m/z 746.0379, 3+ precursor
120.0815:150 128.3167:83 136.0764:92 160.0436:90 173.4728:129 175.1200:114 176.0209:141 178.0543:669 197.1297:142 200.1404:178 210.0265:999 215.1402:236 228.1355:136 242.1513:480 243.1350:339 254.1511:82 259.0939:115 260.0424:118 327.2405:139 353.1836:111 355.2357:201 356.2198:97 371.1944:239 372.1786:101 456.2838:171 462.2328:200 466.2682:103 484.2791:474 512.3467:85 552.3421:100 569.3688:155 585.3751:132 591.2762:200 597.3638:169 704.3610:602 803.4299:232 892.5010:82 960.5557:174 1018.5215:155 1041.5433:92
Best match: ELEEQYLALENTVLETGER [very likely, 90%]
Mods: none
Monoisotopic mass: 2235.0907 Da
Intensity explained: 27%
Bond coverage: 8 of 18
From protein: RNA polymerase sigma factor SigA (rpoD, Q1PW65)
Residues whose order the peaks leave open: E1-L2, E4-E10, N11-T12, T16-E18
Interpreted peaks:
120.0815 150 unassigned
128.3167 83 unassigned
136.0764 92 imm(Y)
160.0436 90 unassigned
173.4728 129 unassigned
175.1200 114 y1
176.0209 141 unassigned
178.0543 669 unassigned
197.1297 142 unassigned
200.1404 178 unassigned
210.0265 999 unassigned
215.1402 236 a2
228.1355 136 unassigned
242.1513 480 unassigned
243.1350 339 b2
254.1511 82 unassigned
259.0939 115 unassigned
260.0424 118 unassigned
327.2405 139 unassigned
353.1836 111 unassigned
355.2357 201 unassigned
356.2198 97 unassigned
371.1944 239 unassigned
372.1786 101 b3
456.2838 171 unassigned
462.2328 200 y4
466.2682 103 unassigned
484.2791 474 unassigned
512.3467 85 unassigned
552.3421 100 unassigned
569.3688 155 unassigned
585.3751 132 unassigned
591.2762 200 y5
597.3638 169 unassigned
704.3610 602 y6
803.4299 232 y7
892.5010 82 unassigned
960.5557 174 unassigned
1018.5215 155 y9
1041.5433 92 unassigned

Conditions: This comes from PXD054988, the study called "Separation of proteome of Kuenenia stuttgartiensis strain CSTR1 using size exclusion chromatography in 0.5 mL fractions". Source species: Candidatus Kuenenia stuttgartensis. Cell extract of the anammox bacterium Kuenenia stuttgartiensis strain CSTR1 was separated by size exclusion chromatography into 0.5 mL fractions. Each fraction and the crude extract were analysed by shotgun proteomics to map protein elution profiles. Digestion of the proteins employed trypsin. Which instrument and fragmentation? Orbitrap Fusion and HCD.